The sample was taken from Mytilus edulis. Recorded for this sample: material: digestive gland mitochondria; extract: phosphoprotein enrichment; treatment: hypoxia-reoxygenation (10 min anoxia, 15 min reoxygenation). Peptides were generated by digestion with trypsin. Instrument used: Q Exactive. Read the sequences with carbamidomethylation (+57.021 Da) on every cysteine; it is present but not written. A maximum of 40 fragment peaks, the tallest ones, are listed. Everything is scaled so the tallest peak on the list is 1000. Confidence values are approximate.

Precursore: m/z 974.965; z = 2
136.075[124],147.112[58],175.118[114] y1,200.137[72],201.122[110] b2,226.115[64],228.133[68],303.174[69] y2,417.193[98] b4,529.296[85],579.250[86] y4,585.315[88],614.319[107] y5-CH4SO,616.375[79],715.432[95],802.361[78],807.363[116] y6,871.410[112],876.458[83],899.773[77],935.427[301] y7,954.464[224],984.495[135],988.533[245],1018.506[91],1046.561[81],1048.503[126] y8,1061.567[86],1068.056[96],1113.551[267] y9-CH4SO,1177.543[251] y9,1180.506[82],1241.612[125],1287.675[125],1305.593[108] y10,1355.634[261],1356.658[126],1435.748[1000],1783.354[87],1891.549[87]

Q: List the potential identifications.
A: LSSELNQELQEVM[+15.9949]EQR
Conf.: almost certain

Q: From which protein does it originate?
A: REPS (MEDL_37880, A0A8S3ST51), residues 714 to 729.

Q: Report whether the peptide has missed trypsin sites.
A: There are none.